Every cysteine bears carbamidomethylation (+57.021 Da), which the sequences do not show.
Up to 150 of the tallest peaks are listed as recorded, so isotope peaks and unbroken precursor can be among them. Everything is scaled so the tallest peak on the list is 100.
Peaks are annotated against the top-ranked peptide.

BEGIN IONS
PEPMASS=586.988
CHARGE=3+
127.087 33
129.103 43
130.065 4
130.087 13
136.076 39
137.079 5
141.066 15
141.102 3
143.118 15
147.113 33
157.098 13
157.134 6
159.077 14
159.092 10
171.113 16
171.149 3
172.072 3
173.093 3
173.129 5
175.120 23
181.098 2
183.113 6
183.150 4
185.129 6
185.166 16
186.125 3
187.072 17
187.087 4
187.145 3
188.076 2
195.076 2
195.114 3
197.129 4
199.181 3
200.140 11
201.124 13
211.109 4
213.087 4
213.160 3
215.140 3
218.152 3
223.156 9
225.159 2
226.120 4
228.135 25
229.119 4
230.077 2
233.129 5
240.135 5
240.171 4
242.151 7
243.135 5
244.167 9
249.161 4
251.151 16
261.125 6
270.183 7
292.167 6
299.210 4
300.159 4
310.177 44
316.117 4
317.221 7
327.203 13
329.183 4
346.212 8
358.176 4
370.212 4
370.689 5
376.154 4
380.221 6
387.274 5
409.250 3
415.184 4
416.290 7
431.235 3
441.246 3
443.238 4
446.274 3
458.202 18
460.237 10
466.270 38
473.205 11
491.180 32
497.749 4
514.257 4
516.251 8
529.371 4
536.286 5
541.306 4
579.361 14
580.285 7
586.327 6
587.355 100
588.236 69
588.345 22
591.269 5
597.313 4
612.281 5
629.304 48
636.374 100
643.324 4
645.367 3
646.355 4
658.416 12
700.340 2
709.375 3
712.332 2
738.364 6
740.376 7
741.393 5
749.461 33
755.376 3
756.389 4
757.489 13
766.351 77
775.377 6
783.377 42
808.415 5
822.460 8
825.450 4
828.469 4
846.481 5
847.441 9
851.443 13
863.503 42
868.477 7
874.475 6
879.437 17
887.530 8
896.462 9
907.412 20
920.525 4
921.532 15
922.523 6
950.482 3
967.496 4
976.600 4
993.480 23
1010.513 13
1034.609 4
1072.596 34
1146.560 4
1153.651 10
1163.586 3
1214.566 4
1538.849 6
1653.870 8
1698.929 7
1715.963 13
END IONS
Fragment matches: no assignments
Candidates, best first: no confident match

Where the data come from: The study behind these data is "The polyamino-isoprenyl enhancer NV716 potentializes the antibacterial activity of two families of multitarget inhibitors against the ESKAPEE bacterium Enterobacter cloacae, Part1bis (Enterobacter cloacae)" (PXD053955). The sample under study is from Enterobacter cloacae. Conditions of this sample: strain: ATCC 23355; material: cell lysate; extract: streptavidin enrichment of click-labelled proteins. Protein cleavage by trypsin. Measurements were performed with Q Exactive Plus as the instrument. These are deconvoluted peaks, so an ion of higher charge, the precursor included, can appear at its 1+ m/z.